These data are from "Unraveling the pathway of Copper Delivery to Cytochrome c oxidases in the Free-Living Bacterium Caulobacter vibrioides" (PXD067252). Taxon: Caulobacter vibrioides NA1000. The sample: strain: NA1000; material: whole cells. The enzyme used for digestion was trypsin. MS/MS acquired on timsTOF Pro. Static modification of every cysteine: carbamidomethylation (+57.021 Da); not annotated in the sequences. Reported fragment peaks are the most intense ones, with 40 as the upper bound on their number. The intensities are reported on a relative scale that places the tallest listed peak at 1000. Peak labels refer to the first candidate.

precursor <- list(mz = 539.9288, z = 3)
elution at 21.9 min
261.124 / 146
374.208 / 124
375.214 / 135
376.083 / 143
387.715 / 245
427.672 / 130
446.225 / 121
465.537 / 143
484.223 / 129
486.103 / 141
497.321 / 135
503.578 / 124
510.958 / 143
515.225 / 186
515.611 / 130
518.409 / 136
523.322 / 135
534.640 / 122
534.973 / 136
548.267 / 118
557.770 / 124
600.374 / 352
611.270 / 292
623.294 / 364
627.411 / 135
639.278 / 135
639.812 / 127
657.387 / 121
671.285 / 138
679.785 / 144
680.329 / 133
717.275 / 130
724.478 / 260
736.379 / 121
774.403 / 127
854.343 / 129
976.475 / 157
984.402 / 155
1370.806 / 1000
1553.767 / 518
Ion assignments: b2 = 261.124, b3 = 374.208, y6^2+ = 387.715, y9-18^2+ = 548.267, b9^2+ = 557.770, b11-17^2+ = 671.285, b11^2+ = 679.785, y6 = 774.403, y8 = 976.475
First choice: M[Oxidation]LLMHSN[Deamidated]NREDIK (confidence 0.95)
PTMs: oxidation on M1 and deamidation on N7
Molecular formula: C66H112N20O23S2
Precursor mass error: -0.3 ppm
Intensity explained: 18%
Bonds covered: 6 of 12
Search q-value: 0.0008
Species: Caulobacter vibrioides